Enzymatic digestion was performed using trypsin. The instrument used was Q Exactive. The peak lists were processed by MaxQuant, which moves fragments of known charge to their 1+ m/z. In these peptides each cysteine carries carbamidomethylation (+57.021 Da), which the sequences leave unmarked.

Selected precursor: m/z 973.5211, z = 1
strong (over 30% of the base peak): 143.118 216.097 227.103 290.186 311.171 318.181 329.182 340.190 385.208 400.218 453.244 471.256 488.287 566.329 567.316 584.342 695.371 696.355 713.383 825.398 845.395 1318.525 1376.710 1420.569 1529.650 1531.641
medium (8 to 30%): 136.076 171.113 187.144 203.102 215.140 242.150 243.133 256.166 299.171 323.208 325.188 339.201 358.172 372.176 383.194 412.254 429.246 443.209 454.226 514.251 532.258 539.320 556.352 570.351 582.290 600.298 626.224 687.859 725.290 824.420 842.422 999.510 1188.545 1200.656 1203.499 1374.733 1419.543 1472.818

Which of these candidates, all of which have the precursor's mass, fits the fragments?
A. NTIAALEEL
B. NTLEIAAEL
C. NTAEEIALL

A, which is NTIAALEEL. The b and y ions that match come to 7 for A, 4 for B and 2 for C.

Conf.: 0.99
Explained peaks:
mz,ion
216.097,b_2
243.133,y_2-H2O
256.166,int(IAA)
329.182,b_3
372.176,y_3-H2O
383.194,b_4-NH3
385.208,int(AALE)
400.218,b_4
453.244,b_5-H2O
454.226,b_5-NH3
471.256,b_5
566.329,b_6-H2O
567.316,b_6-NH3
584.342,b_6
695.371,b_7-H2O
696.355,b_7-NH3
713.383,b_7
824.420,b_8-H2O
825.398,b_8-NH3
842.422,b_8